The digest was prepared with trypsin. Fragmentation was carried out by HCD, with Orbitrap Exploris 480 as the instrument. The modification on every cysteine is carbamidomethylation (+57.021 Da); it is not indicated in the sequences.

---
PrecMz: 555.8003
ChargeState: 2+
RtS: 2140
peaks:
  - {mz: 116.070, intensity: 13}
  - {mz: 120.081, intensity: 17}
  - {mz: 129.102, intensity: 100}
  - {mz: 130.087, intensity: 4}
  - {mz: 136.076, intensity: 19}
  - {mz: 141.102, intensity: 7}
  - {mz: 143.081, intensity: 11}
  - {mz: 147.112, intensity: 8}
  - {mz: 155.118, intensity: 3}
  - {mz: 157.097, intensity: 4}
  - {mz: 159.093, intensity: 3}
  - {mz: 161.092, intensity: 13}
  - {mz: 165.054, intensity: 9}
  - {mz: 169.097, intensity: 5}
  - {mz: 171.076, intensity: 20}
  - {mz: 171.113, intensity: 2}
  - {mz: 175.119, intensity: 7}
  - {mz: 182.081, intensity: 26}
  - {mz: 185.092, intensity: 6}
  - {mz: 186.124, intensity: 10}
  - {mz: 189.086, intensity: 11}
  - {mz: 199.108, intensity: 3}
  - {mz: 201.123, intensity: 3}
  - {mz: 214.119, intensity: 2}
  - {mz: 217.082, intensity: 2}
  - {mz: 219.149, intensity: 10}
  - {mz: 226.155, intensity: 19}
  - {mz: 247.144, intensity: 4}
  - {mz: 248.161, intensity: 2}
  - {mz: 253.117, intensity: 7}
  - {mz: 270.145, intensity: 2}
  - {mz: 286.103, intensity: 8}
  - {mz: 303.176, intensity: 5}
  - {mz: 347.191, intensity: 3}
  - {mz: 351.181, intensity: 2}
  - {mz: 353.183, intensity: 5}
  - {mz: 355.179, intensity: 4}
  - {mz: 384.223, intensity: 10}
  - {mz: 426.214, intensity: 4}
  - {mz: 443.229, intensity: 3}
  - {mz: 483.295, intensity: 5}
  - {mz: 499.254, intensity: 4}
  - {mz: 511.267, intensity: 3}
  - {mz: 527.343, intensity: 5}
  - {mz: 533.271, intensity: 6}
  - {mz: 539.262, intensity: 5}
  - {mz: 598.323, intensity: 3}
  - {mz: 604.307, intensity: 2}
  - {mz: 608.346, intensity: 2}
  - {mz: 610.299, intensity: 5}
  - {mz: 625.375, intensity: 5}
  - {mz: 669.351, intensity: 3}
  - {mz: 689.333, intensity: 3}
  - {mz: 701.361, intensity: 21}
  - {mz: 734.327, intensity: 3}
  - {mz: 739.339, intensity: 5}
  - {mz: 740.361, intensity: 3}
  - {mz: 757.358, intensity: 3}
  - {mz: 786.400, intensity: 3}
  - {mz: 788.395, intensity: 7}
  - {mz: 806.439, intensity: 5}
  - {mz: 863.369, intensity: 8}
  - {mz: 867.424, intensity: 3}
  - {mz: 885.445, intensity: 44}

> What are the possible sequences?
PKPSPAWAEK
Probability correct: 99%

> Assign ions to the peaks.
y1-H2O at 129.102, y1-NH3 at 130.087, y1 at 147.112, W immonium at 159.093, b2 at 226.155, y3 at 347.191, y6++ at 351.181, int PSPA at 353.183, int PAW at 355.179, int PAWA at 426.214, y8++ at 443.229, y4 at 533.271, int PSPAW at 539.262, y5 at 604.307, int PSPAWA at 610.299, y6 at 701.361, y7 at 788.395, y8 at 885.445

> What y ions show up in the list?
y1, y3, y4, y5, y6, y7 and y8.

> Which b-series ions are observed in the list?
b2.

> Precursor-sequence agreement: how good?
-0.8 ppm, based on a calculated m/z of 555.8007.

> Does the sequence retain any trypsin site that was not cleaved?
None present.